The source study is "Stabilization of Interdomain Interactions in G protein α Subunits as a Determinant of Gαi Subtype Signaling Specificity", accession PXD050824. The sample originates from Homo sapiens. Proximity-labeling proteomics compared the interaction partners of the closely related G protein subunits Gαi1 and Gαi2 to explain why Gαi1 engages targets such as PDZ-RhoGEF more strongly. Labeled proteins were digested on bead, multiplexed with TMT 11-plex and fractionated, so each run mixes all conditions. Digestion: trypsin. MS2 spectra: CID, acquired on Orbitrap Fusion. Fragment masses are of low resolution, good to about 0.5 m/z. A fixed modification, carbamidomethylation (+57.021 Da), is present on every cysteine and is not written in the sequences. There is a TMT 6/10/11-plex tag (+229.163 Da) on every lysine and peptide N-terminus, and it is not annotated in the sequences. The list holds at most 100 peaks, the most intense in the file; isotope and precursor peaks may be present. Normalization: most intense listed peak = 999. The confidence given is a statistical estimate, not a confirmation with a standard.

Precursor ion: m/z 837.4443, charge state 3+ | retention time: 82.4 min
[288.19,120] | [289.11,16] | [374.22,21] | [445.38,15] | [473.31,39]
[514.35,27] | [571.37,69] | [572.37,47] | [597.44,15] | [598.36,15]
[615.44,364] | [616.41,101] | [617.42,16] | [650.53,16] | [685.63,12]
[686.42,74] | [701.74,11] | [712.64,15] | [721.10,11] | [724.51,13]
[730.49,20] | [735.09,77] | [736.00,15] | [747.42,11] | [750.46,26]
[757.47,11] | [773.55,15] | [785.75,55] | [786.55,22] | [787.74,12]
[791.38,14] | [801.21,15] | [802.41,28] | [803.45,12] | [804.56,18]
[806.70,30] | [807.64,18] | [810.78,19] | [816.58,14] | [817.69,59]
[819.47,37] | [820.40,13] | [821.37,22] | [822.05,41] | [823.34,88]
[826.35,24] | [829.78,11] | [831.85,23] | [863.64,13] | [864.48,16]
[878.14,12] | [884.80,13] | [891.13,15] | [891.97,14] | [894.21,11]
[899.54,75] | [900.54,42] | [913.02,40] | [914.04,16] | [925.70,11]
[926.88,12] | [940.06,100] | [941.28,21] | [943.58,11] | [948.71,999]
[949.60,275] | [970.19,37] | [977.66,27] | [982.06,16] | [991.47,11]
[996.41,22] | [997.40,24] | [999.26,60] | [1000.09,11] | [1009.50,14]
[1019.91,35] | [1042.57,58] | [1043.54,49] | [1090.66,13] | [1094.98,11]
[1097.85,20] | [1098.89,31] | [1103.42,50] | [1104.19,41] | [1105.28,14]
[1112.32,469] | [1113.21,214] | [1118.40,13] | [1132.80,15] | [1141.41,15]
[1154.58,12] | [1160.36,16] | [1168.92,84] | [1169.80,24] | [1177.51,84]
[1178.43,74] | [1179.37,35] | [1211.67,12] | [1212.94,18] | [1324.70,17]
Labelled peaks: y_2 288.19; y_4 514.35; y_5 615.44; y_9 1042.57; y_16++ 913.02; y_17++ 970.19; b_2 374.22; b_3 473.31; b_5 686.42; b_7 899.54; b_12++ 735.09; b_16++ 948.71; b_17++ 999.26; b_19++ 1112.32; b_20++ 1168.92; y_5 iso1 616.41; b_7 iso1 900.54; y_9 iso1 1043.54
Proposed sequence: GSVVNVNPTNTRPQSDTPEIR (high)
Mods: only the fixed ones
Calculated mass: 2509.3088 Da
Matched intensity: 54%
Backbone bonds with an ion: 10 of 20
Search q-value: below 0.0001
Taxon: Homo sapiens
Precursor neutral mass: 2509.311 Da
Order taken from the database: G1-S2, V6-N7, P8-R12, P13-D16, P18-E19